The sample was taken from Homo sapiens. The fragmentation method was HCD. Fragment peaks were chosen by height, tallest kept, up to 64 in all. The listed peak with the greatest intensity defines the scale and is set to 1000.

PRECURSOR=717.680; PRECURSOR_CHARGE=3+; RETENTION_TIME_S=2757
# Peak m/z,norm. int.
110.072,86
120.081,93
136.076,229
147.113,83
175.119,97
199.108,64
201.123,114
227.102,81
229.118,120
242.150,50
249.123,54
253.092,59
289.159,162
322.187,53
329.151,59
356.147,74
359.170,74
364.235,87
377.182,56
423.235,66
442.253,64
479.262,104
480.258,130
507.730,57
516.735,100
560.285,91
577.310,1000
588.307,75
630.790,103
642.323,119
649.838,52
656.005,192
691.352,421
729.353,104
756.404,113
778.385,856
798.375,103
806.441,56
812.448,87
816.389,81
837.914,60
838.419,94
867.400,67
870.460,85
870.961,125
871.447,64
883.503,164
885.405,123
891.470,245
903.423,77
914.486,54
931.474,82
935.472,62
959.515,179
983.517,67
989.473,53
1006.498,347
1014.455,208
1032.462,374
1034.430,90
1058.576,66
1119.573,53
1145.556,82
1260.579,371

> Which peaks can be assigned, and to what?
175.119 [y1] | 322.187 [y2] | 423.235 [y3] | 480.258 [y4] | 577.310 [y5] | 289.159 [y5²⁺] | 691.352 [y6] | 778.385 [y7] | 891.470 [y8] | 1006.498 [y9] | 1119.573 [y10] | 364.235 [b3] | 479.262 [b4] | 642.323 [b5] | 729.353 [b6] | 816.389 [b7] | 903.423 [b8] | 1032.462 [b9] | 516.735 [b9²⁺] | 1145.556 [b10] | 1260.579 [b11] | 630.790 [b11²⁺] | 989.473 [y9-NH3] | 798.375 [b7-H2O] | 885.405 [b8-H2O] | 1014.455 [b9-H2O] | 507.730 [b9-H2O²⁺] | 201.123 [internal LS] | 229.118 [internal LD] | 249.123 [internal TF] | 253.092 [internal HD] | 110.072 [H immonium] | 120.081 [F immonium] | 136.076 [Y immonium]

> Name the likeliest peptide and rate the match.
IIHDYSSSELDLSNPGTFR
Confidence in the match: 99%

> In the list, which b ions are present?
b3, b4, b5, b6, b7, b8, b9, b10 and b11.

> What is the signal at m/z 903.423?
Ion: b8. m/z: 903.423. Corresponds to the first 8 residues (IIHDYSSS), charge 1+.